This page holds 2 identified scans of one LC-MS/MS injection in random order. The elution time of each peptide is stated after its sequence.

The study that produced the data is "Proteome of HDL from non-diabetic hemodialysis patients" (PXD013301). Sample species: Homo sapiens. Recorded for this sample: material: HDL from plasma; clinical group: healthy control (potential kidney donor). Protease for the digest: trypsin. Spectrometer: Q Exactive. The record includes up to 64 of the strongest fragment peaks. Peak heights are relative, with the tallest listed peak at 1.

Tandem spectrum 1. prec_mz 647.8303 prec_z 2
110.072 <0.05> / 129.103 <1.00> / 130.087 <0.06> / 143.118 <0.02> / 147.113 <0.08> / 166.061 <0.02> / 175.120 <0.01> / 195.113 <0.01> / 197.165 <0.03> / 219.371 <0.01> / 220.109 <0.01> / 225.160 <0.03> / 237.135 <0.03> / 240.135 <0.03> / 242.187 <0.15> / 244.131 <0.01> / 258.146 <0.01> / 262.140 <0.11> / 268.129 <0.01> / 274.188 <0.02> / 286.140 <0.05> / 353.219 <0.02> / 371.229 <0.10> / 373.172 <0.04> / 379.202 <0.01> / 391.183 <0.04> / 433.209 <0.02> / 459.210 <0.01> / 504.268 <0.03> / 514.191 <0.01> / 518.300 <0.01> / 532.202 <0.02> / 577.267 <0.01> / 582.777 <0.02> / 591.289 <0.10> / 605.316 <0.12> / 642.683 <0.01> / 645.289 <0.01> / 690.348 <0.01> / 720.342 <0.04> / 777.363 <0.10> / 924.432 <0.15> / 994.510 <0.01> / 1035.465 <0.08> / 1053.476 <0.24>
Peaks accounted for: y1 at 147.113 | y2 at 262.140 | y3 at 391.183 | y4 at 504.268 | y5 at 605.316 | y6 at 720.342 | y7 at 777.363 | y8 at 924.432 | y9 at 1053.476 | y10²⁺ at 591.289 | b2 at 242.187 | b3 at 371.229 | b4 at 518.300 | b6 at 690.348 | y1-H2O at 129.103 | y1-NH3 at 130.087 | y2-H2O at 244.131 | y3-H2O at 373.172 | y9-H2O at 1035.465 | y10-NH3²⁺ at 582.777 | b2-NH3 at 225.160 | b3-H2O at 353.219 | int KE-H2O at 240.135 | int KE at 258.146 | int N(deam)TLE at 459.210
Call: LKEFGN(deam)TLEDK - almost certain
RT (min): 24.9

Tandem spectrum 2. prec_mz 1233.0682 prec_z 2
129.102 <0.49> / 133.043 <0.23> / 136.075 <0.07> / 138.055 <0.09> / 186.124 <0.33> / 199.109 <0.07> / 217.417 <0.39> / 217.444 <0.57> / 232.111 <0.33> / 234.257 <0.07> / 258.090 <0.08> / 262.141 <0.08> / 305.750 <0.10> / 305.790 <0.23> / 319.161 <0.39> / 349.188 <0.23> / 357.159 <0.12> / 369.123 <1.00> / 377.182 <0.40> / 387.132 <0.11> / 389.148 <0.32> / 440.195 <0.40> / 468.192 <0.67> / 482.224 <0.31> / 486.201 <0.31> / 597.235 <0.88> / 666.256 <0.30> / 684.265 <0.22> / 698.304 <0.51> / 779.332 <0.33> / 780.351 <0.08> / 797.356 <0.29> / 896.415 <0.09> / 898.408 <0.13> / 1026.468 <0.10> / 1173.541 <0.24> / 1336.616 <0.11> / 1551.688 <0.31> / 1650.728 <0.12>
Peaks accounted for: y2 at 262.141 | y3 at 319.161 | y4 at 482.224 | y6 at 698.304 | y7 at 797.356 | y8 at 898.408 | y9 at 1026.468 | y10 at 1173.541 | y11 at 1336.616 | y13 at 1551.688 | b3 at 387.132 | b4 at 486.201 | y7-NH3 at 780.351 | b3-H2O at 369.123 | b4-H2O at 468.192 | b5-H2O at 597.235 | b6-H2O at 684.265 | b8-H2O at 896.415 | b14-H2O at 1650.728 | a2 at 199.109 | int GK at 186.124 | int PC(cam) at 258.090 | int YGK at 349.188 | int PC(cam)V at 357.159 | int FQT at 377.182 | int C(cam)VE at 389.148 | C(cam) immonium at 133.043 | Y immonium at 136.075
Call: EPC(cam)VESLVSQYFQTVTDYGKD - almost certain
RT (min): 53.3